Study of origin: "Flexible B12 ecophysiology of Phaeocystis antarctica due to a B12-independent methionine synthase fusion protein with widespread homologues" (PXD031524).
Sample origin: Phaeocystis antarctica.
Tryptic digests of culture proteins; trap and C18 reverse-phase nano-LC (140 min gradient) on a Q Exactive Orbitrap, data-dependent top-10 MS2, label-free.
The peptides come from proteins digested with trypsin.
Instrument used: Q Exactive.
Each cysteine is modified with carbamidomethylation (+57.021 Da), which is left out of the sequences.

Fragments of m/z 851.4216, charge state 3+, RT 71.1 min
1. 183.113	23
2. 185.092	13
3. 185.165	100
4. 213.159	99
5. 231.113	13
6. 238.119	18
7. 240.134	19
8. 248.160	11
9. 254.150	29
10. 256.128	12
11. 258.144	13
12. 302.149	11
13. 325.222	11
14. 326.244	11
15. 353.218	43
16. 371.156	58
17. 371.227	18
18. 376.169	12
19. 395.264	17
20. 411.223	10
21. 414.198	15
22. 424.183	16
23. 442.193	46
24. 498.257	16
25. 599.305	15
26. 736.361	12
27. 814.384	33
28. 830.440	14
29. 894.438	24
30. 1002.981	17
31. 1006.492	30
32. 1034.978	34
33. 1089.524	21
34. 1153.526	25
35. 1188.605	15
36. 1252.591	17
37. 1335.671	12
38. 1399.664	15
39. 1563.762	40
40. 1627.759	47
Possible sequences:
- VIISAPSADAPMFVM(ox)GVNHTSYTK - 99%
PTMs: oxidation on M15
Chemical formula: C113H178N28O35S2
Mass error: -0.8 ppm
Share of listed intensity explained: 75%
Species: Phaeocystis antarctica
Measured neutral mass: 2551.243 Da
Annotated peaks: y2 +TK = 248.160; y3 +Y = 411.223; y4 +S = 498.257; y5 +T = 599.305; y6 +H = 736.361; y9 +GVN = 1006.492; y10 +M(ox) = 1153.526; y11 +V = 1252.591; y12 +F = 1399.664; y14 +PM = 1627.759; y14²⁺ = 814.384; y19²⁺ = 1034.978; b2 +VI = 213.159; b3 +I = 326.244; y10-CH4SO = 1089.524; y11-CH4SO = 1188.605; y12-CH4SO = 1335.671; y14-CH4SO = 1563.762; y19-CH4SO²⁺ = 1002.981; b4-H2O = 395.264; a2 = 185.165; internal-PS = 185.092; internal-SAP-H2O = 238.119; internal-SAP = 256.128; internal-PSAD = 371.156; internal-PMF = 376.169; internal-PSADA = 442.193